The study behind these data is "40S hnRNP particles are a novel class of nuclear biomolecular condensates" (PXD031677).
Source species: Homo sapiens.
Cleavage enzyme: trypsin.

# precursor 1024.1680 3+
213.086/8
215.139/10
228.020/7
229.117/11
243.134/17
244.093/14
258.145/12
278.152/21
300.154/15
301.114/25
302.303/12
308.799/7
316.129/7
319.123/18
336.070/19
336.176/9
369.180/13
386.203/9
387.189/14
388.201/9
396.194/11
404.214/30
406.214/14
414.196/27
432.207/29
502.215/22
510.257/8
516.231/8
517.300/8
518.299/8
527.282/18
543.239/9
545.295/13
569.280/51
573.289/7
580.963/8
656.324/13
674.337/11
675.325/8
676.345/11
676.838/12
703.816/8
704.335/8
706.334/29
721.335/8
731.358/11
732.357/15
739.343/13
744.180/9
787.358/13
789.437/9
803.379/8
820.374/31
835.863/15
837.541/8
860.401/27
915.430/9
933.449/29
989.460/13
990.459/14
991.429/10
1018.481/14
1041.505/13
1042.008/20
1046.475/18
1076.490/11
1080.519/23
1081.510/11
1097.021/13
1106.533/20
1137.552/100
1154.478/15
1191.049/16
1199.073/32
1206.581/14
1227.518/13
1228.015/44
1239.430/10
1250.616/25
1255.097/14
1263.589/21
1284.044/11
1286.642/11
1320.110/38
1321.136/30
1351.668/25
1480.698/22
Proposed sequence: SSSGLLEWESKSDALETLGFLNHYQMK
P(correct): 0.99
Mods: none | Share of listed intensity explained: 63% | From protein: Heterogeneous nuclear ribonucleoprotein L (HNRNPL, P14866) | Organism: Homo sapiens | Observed mass: 3069.482 Da | Order not shown by the fragments: S1-G4, K11-D13, M26-K27
Ion assignments:
* 1137.552 = y9
* 569.280 = y4
* 1199.073 = y20^2+
* 820.374 = y6
* 404.214 = a5
* 933.449 = y7
* 432.207 = b5
* 706.334 = y5
* 414.196 = b5-H2O
* 860.401 = b8
* 1250.616 = y10
* 301.114 = b4-H2O
* 1351.668 = y11
* 1080.519 = y8
* 1480.698 = y12
* 1263.589 = y21^2+
* 278.152 = y2
* 1042.008 = y18^2+ iso1
* 527.282 = b6-H2O
* 319.123 = b4
* 243.134 = internal LE
* 300.154 = internal DAL
* 732.357 = y12-NH3^2+
* 406.214 = y3
* 244.093 = b3-H2O
* 1018.481 = precursor-NH3^3+
* 990.459 = b9 iso1
* 1255.097 = y21-NH3^2+
* 387.189 = internal SDAL
* 739.343 = b14^2+
* 656.324 = b7-H2O
* 787.358 = b15-NH3^2+
* 989.460 = b9
* 1097.021 = y19-H2O^2+
* 1041.505 = y18^2+
* 545.295 = b6
* 258.145 = internal SGL
* 1076.490 = b10
* 674.337 = b7
* 676.345 = y11^2+
* 215.139 = internal TL
* 388.201 = y3-H2O
* 517.300 = a6
* 703.816 = b13^2+
* 316.129 = internal EW